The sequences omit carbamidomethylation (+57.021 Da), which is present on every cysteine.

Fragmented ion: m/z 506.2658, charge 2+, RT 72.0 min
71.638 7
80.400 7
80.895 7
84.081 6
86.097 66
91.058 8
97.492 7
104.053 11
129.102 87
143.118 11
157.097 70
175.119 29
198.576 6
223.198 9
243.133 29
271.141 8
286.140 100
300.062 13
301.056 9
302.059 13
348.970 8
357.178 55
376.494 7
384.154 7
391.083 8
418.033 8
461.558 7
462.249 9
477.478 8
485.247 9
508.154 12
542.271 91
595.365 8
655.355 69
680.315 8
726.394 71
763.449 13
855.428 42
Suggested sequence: (+43.01)-LEAIGYFR, probability 0.90
PTMs: carbamylation on the N-terminus | Molecular formula: C47H70N12O13 | Monoisotopic mass: 1010.5185 Da | Intensity explained: 73% | Cleavages seen: 6 of 7 | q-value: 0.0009
Matched peaks: 86.097 is immonium L/I, 129.102 is a1, 157.097 is b1, 175.119 is y1, 286.140 is b2, 357.178 is b3, 485.247 is y3, 542.271 is y4, 655.355 is y5, 726.394 is y6, 855.428 is y7

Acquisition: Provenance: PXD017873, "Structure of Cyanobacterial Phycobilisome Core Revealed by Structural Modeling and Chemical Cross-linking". Sample origin: Synechocystis sp. PCC 6803 substr. GT-S. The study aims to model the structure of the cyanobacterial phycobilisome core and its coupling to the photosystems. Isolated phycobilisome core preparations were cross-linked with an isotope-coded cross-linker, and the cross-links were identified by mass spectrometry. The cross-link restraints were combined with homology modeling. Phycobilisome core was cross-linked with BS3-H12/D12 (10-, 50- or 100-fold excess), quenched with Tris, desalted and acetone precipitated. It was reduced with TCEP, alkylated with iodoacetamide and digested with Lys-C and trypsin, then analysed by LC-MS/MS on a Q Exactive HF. Sample conditions: treatment: BS3 chemical cross-linking. Proteolysis: trypsin. Acquisition was done on Q Exactive HF.